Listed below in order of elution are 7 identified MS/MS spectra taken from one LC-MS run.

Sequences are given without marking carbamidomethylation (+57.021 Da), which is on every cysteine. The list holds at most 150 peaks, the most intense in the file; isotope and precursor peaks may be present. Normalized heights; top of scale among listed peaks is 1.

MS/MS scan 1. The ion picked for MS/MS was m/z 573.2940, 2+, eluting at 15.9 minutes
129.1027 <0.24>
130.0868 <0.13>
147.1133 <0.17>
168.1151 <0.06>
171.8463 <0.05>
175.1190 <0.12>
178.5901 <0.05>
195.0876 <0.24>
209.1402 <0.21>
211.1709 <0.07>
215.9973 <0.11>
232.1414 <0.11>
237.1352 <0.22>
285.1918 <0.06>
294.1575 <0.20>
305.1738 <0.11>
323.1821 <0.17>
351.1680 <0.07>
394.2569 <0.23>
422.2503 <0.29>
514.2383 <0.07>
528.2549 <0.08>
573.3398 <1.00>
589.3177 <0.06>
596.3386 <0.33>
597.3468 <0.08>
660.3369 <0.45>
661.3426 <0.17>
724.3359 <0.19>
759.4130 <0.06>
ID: KGHVPM[Oxidation]SM[Oxidation]VK
Estimated confidence: 90%
Other possibilities: none close
Elemental formula: C48H84N14O14S2
Theoretical neutral mass: 1144.5733 Da
Taxon: Proteus mirabilis
Precursor neutral mass: 1144.573 Da
Annotation: 147.1133 -> y1, 724.3359 -> y6, 323.1821 -> b3, 422.2503 -> b4, 129.1027 -> y1-H2O, 130.0868 -> y1-NH3, 660.3369 -> y6-CH4SO, 168.1151 -> b2-H2O, 305.1738 -> b3-H2O, 394.2569 -> a4, 294.1575 -> internal GHV, 661.3426 -> y6-CH4SO+i

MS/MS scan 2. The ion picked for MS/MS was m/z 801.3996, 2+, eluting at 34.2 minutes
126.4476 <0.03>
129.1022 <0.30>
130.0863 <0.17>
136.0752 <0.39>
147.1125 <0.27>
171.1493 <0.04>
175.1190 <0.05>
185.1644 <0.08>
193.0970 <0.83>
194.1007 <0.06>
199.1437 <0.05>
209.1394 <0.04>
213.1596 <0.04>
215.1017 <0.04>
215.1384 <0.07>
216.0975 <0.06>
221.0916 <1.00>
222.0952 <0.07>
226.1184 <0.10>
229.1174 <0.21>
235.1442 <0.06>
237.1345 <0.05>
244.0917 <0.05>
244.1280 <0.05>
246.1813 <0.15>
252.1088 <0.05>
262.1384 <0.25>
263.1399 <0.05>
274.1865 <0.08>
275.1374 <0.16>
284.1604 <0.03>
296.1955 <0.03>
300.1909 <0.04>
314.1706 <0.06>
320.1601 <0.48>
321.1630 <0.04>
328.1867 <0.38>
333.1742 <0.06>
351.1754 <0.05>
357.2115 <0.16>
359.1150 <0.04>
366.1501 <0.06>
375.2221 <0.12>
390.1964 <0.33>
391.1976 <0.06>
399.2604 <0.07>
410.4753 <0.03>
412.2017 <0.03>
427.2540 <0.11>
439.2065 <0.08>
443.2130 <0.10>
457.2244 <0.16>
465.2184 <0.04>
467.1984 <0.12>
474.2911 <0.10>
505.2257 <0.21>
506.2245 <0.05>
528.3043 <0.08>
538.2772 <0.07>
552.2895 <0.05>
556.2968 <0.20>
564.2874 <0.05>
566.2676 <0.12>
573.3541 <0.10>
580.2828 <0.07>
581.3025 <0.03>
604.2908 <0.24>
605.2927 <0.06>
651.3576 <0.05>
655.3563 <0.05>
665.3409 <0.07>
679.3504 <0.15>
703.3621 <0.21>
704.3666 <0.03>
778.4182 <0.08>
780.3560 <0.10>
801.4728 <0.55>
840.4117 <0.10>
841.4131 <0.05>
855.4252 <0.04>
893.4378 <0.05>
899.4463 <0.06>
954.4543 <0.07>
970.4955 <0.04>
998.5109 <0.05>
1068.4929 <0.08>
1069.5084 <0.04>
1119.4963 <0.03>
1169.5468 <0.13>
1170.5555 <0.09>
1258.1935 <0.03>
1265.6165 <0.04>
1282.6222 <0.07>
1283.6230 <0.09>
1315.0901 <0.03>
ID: GYVLTNNHVVDGADK
Estimated confidence: 99%
Other possibilities: none close
Elemental formula: C69H108N20O24
Theoretical neutral mass: 1600.7845 Da
Taxon: Proteus mirabilis
Precursor neutral mass: 1600.785 Da
Annotation: 147.1125 -> y1, 262.1384 -> y2, 333.1742 -> y3, 390.1964 -> y4, 505.2257 -> y5, 604.2908 -> y6, 703.3621 -> y7, 840.4117 -> y8, 954.4543 -> y9, 1068.4929 -> y10, 1169.5468 -> y11, 1282.6222 -> y12, 221.0916 -> b2, 320.1601 -> b3, 899.4463 -> b8, 998.5109 -> b9, 129.1022 -> y1-H2O, 130.0863 -> y1-NH3, 244.1280 -> y2-H2O, 412.2017 -> y8-NH3^2, 1265.6165 -> y12-NH3, 193.0970 -> a2, 171.1493 -> internal VV-CO, 185.1644 -> internal VL-CO, 199.1437 -> internal VV, 209.1394 -> internal HV-CO, 213.1596 -> internal VL, 215.1017 -> internal VD, 215.1384 -> internal LT, 216.0975 -> internal TN, 235.1442 -> internal YV-CO, 237.1345 -> internal HV, 244.0917 -> internal DGA, 252.1088 -> internal NH, 263.1399 -> internal YV, 314.1706 -> internal VVD, 351.1754 -> internal NHV, 359.1150 -> internal DGAD, 366.1501 -> internal NNH, 465.2184 -> internal NNHV, 467.1984 -> internal TNNH, 136.0752 -> imm. Y, 194.1007 -> a2+i, 222.0952 -> b2+i, 321.1630 -> b3+i, 391.1976 -> y4+i, 506.2245 -> y5+i, 605.2927 -> y6+i, 704.3666 -> y7+i, 841.4131 -> y8+i, 1170.5555 -> y11+i, 1283.6230 -> y12+i

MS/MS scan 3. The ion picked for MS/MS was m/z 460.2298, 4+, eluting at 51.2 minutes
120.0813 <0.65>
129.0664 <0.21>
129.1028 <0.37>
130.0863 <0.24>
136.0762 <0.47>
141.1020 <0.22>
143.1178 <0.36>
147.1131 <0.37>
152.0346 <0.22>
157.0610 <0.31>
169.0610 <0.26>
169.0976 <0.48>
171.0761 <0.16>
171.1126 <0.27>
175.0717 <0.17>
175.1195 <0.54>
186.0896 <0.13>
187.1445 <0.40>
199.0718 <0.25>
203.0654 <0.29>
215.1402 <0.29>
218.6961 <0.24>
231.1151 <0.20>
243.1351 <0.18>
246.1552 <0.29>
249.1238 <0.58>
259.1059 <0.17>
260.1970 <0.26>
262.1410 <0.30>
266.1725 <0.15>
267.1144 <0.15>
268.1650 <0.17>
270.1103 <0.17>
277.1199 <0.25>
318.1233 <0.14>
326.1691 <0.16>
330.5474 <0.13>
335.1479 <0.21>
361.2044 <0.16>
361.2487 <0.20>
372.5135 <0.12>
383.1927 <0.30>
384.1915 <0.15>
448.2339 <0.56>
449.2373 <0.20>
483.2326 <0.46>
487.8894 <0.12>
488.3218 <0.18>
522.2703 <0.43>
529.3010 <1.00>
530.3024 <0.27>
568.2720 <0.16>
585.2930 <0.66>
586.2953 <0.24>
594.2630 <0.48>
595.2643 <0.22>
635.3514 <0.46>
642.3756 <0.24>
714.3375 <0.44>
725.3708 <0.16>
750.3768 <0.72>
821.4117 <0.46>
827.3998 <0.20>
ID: GQGRPGDIETLEHLCR
Estimated confidence: 90%
Other possibilities: none close
Elemental formula: C75H124N26O26S
Theoretical neutral mass: 1836.8901 Da
Taxon: Proteus mirabilis
Precursor neutral mass: 1836.890 Da
Annotation: 175.1195 -> y1, 335.1479 -> y2, 448.2339 -> y3, 585.2930 -> y4, 714.3375 -> y5, 186.0896 -> b2, 318.1233 -> y2-NH3, 568.2720 -> y4-NH3, 169.0610 -> b2-NH3, 449.2373 -> y3+i, 586.2953 -> y4+i
Probably co-isolated: VADLFEAR [z=2] - 171.1126 -> b2, 246.1552 -> y2, 522.2703 -> y4, 635.3514 -> y5, 750.3768 -> y6, 821.4117 -> y7

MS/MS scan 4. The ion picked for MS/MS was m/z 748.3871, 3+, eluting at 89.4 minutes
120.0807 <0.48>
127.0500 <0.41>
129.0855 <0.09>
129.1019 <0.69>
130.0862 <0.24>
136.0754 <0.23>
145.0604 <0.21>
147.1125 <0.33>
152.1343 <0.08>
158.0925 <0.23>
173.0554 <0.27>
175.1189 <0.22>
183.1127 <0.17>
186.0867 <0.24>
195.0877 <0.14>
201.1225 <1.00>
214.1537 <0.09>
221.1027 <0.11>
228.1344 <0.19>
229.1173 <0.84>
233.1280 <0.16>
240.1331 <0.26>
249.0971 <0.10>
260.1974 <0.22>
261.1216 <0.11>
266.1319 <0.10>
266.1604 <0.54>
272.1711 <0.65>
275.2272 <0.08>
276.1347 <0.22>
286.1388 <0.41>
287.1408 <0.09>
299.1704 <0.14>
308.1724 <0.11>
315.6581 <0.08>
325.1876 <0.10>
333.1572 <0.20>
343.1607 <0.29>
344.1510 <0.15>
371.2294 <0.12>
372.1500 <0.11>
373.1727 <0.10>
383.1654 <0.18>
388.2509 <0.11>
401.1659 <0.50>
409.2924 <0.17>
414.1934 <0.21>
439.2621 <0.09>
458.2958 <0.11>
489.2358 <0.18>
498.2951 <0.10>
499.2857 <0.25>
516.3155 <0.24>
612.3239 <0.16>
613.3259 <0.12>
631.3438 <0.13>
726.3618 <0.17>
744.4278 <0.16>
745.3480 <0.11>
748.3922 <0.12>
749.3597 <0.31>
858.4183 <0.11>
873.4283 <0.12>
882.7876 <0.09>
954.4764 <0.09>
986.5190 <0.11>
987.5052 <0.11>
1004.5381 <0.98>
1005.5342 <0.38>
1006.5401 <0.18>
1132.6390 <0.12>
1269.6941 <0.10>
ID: GDIDINAFQHKPYLDQQIK
Estimated confidence: 99%
Other possibilities: none close
Elemental formula: C101H155N27O31
Theoretical neutral mass: 2242.1382 Da
Taxon: Proteus mirabilis
Precursor neutral mass: 2242.139 Da
Annotation: 147.1125 -> y1, 260.1974 -> y2, 388.2509 -> y3, 516.3155 -> y4, 631.3438 -> y5, 744.4278 -> y6, 1004.5381 -> y8, 1132.6390 -> y9, 1269.6941 -> y10, 173.0554 -> b2, 286.1388 -> b3, 401.1659 -> b4, 129.1019 -> y1-H2O, 130.0862 -> y1-NH3, 371.2294 -> y3-NH3, 499.2857 -> y4-NH3, 986.5190 -> y8-H2O, 987.5052 -> y8-NH3, 145.0604 -> a2, 373.1727 -> a4, 299.1704 -> internal INA, 333.1572 -> internal NAF, 343.1607 -> internal DIN, 372.1500 -> internal DQQ, 489.2358 -> internal PYLD, 745.3480 -> internal PYLDQQ, 120.0807 -> imm. F, 136.0754 -> imm. Y, 287.1408 -> b3+i, 1005.5342 -> y8+i, 1006.5401 -> y8+2i

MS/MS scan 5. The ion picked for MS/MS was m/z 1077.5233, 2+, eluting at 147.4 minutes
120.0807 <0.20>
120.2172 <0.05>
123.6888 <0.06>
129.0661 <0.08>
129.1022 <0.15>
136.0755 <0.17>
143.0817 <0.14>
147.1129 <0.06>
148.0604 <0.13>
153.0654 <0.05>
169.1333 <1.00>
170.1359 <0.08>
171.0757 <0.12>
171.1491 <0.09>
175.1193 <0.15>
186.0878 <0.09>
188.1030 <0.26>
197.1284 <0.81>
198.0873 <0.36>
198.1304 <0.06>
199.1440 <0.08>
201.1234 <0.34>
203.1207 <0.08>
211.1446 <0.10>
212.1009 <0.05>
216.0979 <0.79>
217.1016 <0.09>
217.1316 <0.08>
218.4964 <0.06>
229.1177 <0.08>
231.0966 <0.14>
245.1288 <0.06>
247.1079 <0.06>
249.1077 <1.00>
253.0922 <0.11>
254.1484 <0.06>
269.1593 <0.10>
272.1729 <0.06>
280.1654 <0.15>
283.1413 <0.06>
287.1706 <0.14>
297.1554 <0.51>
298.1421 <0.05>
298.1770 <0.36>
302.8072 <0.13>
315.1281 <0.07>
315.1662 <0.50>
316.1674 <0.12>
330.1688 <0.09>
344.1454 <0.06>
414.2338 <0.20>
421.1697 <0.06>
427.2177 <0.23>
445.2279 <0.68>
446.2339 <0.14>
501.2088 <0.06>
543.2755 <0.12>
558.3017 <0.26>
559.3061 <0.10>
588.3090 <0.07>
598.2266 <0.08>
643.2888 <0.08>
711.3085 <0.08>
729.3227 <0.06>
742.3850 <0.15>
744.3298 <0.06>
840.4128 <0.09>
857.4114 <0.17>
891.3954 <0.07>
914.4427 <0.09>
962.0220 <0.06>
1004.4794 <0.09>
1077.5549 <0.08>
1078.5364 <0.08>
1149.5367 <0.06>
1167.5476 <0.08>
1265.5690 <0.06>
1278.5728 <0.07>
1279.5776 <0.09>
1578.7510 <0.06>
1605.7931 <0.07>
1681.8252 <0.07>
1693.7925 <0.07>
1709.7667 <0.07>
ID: NTVVEYFKDHDFTLPVTE
Estimated confidence: 90%
Other possibilities: none close
Elemental formula: C99H144N22O32
Theoretical neutral mass: 2153.0317 Da
Taxon: Proteus mirabilis
Precursor neutral mass: 2153.032 Da
Annotation: 148.0604 -> y1, 249.1077 -> y2, 445.2279 -> y4, 216.0979 -> b2, 315.1662 -> b3, 414.2338 -> b4, 543.2755 -> b5, 231.0966 -> y2-H2O, 330.1688 -> y3-H2O, 427.2177 -> y4-H2O, 198.0873 -> b2-H2O, 297.1554 -> b3-H2O, 298.1421 -> b3-NH3, 188.1030 -> a2, 287.1706 -> a3, 169.1333 -> internal PV-CO, 171.1491 -> internal VV-CO, 197.1284 -> internal PV, 199.1440 -> internal VV, 201.1234 -> internal TV, 211.1446 -> internal LP, 229.1177 -> internal VE, 253.0922 -> internal DH, 280.1654 -> internal PVT-H2O, 298.1770 -> internal PVT, 501.2088 -> internal HDFT, 120.0807 -> imm. F, 136.0755 -> imm. Y, 170.1359 -> internal PV-CO+i, 198.1304 -> internal PV+i, 217.1016 -> b2+i, 316.1674 -> b3+i, 446.2339 -> y4+i

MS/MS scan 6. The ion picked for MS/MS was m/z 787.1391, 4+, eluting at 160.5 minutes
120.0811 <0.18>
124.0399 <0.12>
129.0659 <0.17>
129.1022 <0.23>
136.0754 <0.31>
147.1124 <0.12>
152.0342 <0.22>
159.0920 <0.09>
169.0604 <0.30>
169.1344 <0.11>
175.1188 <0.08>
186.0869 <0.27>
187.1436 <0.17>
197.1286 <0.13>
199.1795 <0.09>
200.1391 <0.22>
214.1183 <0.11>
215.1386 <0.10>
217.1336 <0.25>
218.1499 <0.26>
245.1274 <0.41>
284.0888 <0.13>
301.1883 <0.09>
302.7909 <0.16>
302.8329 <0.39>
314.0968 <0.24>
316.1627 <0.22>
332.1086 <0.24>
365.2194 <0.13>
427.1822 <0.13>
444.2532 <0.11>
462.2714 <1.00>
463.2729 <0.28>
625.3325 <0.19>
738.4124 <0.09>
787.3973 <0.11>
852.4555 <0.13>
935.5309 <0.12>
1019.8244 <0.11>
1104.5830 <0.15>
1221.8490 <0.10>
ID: GQDDTIMEEHDIRPIDMVVVNLYPFAK
Estimated confidence: 90%
Other possibilities: none close
Elemental formula: C139H217N35O44S2
Theoretical neutral mass: 3144.5260 Da
Taxon: Proteus mirabilis
Precursor neutral mass: 3144.527 Da
Annotation: 147.1124 -> y1, 218.1499 -> y2, 365.2194 -> y3, 462.2714 -> y4, 625.3325 -> y5, 738.4124 -> y6, 852.4555 -> y7, 186.0869 -> b2, 129.1022 -> y1-H2O, 200.1391 -> y2-H2O, 169.0604 -> b2-NH3, 284.0888 -> b3-NH3, 187.1436 -> internal TI-CO, 197.1286 -> internal TI-H2O, 214.1183 -> internal VN, 215.1386 -> internal TI, 217.1336 -> internal PF-CO, 245.1274 -> internal PF, 314.0968 -> internal DDT-H2O, 316.1627 -> internal PFA, 332.1086 -> internal DDT, 120.0811 -> imm. F, 136.0754 -> imm. Y, 463.2729 -> y4+i

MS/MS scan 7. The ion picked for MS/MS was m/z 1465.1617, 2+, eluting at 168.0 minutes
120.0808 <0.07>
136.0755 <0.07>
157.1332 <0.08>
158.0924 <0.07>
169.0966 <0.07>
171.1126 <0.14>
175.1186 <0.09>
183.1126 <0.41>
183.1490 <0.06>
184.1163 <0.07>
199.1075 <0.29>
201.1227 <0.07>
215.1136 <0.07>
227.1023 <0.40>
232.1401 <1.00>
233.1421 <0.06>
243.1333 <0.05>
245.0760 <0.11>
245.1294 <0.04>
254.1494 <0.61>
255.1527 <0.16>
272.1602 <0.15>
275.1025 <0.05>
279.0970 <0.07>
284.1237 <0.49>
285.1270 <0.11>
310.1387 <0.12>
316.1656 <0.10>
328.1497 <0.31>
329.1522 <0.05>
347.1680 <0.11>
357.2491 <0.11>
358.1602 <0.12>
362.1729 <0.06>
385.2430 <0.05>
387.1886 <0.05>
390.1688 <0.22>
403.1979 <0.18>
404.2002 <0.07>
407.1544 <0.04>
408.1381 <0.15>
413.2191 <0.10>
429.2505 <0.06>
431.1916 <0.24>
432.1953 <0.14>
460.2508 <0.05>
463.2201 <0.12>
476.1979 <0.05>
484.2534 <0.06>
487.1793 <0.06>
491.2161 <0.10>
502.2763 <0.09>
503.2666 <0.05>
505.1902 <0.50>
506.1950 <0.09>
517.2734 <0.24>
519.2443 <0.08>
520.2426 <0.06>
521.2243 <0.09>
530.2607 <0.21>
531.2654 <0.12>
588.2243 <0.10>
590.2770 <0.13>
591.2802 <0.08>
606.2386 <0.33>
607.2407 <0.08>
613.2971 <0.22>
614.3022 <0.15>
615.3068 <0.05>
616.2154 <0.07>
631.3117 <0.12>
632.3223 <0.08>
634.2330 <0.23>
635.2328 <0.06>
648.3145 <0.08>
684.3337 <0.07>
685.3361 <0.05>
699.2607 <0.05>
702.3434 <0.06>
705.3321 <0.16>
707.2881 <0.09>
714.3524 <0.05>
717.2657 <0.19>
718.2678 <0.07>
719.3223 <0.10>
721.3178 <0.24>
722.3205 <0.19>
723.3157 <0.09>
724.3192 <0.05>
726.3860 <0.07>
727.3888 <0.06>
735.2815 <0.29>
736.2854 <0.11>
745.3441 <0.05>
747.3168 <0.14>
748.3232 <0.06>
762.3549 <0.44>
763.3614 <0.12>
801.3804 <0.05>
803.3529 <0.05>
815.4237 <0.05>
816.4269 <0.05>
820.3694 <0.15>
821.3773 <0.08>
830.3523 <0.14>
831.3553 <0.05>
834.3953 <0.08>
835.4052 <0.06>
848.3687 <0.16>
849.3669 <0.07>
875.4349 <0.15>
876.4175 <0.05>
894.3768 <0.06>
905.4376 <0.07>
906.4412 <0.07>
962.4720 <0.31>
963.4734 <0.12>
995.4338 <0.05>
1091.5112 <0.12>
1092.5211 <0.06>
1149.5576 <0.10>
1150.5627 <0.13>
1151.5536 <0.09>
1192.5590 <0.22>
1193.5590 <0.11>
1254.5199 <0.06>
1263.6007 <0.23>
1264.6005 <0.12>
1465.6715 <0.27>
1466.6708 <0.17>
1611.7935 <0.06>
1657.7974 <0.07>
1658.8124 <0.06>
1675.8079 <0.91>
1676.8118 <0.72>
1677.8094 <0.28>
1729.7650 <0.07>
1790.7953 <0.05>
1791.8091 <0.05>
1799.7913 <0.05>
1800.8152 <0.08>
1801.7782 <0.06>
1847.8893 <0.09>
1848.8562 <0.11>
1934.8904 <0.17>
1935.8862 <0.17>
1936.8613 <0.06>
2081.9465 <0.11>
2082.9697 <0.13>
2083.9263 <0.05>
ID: TPEYDELFSGDPIW[Oxidation]ATESLGGMGLDGR
Estimated confidence: 85%
Other possibilities: TPEYDELFSGDP[Oxidation]IWATESLGGMGLDGR, probability 10%
Elemental formula: C128H189N31O46S
Theoretical neutral mass: 2928.3124 Da
Taxon: Proteus mirabilis
Precursor neutral mass: 2928.309 Da
Annotation for the leading candidate: 175.1186 -> y1, 232.1401 -> y2, 347.1680 -> y3, 460.2508 -> y4, 517.2734 -> y5, 648.3145 -> y6, 705.3321 -> y7, 762.3549 -> y8, 875.4349 -> y9, 962.4720 -> y10, 1091.5112 -> y11, 1192.5590 -> y12, 1263.6007 -> y13, 1675.8079 -> y16, 1934.8904 -> y19, 2081.9465 -> y20, 199.1075 -> b2, 328.1497 -> b3, 491.2161 -> b4, 606.2386 -> b5, 735.2815 -> b6, 848.3687 -> b7, 995.4338 -> b8, 1254.5199 -> b11, 158.0924 -> y1-NH3, 215.1136 -> y2-NH3, 1657.7974 -> y16-H2O, 310.1387 -> b3-H2O, 588.2243 -> b5-H2O, 717.2657 -> b6-H2O, 830.3523 -> b7-H2O, 171.1126 -> a2, 463.2201 -> a4, 707.2881 -> a6, 820.3694 -> a7, 227.1023 -> internal PE, 243.1333 -> internal EL, 245.0760 -> internal DE, 279.0970 -> internal YD, 316.1656 -> internal IW[Oxidation], 358.1602 -> internal DEL, 387.1886 -> internal ESLG, 390.1688 -> internal PEY, 407.1544 -> internal FSGD, 408.1381 -> internal EYD, 413.2191 -> internal PIW[Oxidation], 484.2534 -> internal PIW[Oxidation]A, 505.1902 -> internal PEYD, 521.2243 -> internal YDEL, 634.2330 -> internal PEYDE, 747.3168 -> internal PEYDEL, 120.0808 -> imm. F, 136.0755 -> imm. Y, 233.1421 -> y2+i, 329.1522 -> b3+i, 506.1950 -> internal PEYD+i, 607.2407 -> b5+i, 635.2328 -> internal PEYDE+i, 718.2678 -> b6-H2O+i, 736.2854 -> b6+i, 748.3232 -> internal PEYDEL+i, 763.3614 -> y8+i, 821.3773 -> a7+i, 831.3553 -> b7-H2O+i, 849.3669 -> b7+i, 963.4734 -> y10+i, 1092.5211 -> y11+i, 1193.5590 -> y12+i, 1264.6005 -> y13+i, 1658.8124 -> y16-H2O+i, 1676.8118 -> y16+i, 1677.8094 -> y16+2i, 1935.8862 -> y19+i
Probably co-isolated: VTAIPADFVTIASTETCPFAIMANEEK [z=2] - 201.1227 -> b2, 272.1602 -> b3, 385.2430 -> b4, 519.2443 -> y4, 590.2770 -> y5, 721.3178 -> y6, 815.4237 -> b8, 905.4376 -> y8, 1149.5576 -> y10

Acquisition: Species listed for the study: Candida albicans and Proteus mirabilis HI4320. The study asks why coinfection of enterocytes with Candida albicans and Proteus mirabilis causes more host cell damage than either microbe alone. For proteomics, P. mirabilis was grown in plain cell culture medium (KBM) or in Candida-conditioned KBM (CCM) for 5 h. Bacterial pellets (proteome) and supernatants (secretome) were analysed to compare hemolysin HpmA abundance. Recorded for this sample: strain: HI4320; medium: KBM cell culture medium; treatment: none (unconditioned medium); time: 5 h. Digest: trypsin. MS used: Q Exactive HF.